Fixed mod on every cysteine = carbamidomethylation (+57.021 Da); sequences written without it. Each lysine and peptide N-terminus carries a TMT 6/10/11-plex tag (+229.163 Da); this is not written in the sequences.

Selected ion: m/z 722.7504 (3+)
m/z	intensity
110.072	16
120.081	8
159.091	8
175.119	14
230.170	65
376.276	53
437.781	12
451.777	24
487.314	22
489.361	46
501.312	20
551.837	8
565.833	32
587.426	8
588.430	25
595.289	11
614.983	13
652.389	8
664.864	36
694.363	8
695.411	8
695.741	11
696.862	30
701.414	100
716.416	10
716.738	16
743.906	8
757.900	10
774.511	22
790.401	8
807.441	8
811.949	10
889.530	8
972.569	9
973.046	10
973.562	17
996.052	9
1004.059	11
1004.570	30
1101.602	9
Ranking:
  KSNNVEM[+15.9949]DWVLK - 90%
PTMs: oxidation on M7; Formula: C88[13C]12H163N20[15N]3O27S; Matched intensity: 61%; Protein: Heterogeneous nuclear ribonucleoprotein H (Hnrnph1, O35737); Protein positions: 87-98; Protein's organism: Mus musculus; Specificity: one end was not made by the enzyme; Order not shown by the fragments: S2-N4
Fragment assignments: 701.414: precursor-CH4SO+++ | 230.170: whole tag | 376.276: y1 | 489.361: y2 | 565.833: b6++ | 696.862: b8++ | 588.430: y3 | 451.777: b4++ | 774.511: y4 | 501.312: b5++ | 716.738: precursor-H2O+++ | 972.569: y6-CH4SO | 790.401: y11++ | 159.091: W immonium | 587.426: b1 | 889.530: y5

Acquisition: Sample source (organism): Mus musculus. Sample conditions: material: bone marrow myeloid progenitor cells (Lineage- Sca1- Kit+); genotypes mixed: control (Elp3 floxed) and Elp3-deficient (Elp3 floxed vav-iCre), 3 each. Enzyme: trypsin. Data were collected on Q Exactive.